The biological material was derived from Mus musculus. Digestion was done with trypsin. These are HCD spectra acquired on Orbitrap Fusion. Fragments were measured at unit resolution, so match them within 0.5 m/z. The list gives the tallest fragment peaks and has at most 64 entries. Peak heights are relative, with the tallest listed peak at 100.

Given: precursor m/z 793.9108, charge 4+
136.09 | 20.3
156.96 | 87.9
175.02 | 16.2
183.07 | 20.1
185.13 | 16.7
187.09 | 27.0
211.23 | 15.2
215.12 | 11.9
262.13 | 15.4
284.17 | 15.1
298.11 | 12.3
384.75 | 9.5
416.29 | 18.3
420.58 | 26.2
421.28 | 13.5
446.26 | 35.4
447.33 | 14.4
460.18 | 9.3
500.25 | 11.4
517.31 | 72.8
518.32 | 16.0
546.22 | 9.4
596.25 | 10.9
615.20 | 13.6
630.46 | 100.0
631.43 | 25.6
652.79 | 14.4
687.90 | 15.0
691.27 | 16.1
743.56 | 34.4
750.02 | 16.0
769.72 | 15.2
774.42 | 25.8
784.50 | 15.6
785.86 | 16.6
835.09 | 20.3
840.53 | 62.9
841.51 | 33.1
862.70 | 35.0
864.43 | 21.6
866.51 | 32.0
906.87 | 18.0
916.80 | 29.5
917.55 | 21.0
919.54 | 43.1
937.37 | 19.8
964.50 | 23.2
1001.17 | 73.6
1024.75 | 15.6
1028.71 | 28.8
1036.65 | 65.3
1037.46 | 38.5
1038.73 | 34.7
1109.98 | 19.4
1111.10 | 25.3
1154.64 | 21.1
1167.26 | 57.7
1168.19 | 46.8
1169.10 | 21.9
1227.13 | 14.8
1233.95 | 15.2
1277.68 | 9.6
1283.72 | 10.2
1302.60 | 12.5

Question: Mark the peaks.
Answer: 175.02: y1 +R, 446.26: y4 +GTI, 517.31: y5 +A, 630.46: y6 +L, 743.56: y7 +L, 840.53: y8 +P, 284.17: b3 +GIL, 596.25: b6 +LQA, 769.72: b14++, 862.70: b15++ +W, 919.54: b16++ +L, 1001.17: b17++ +Y, 1036.65: b18++ +A, 1109.98: b19++ +F, 1167.26: b20++ +N, 500.25: y5-NH3, 1154.64: y11-H2O, 866.51: y15-H2O++, 136.09: imm. Y, 447.33: y4 isotope, 518.32: y5 isotope, 631.43: y6 isotope, 841.51: y8 isotope

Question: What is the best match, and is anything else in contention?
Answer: {"GILLQANSDKDMHDWLYAFNPLLAGTIR": 0.99}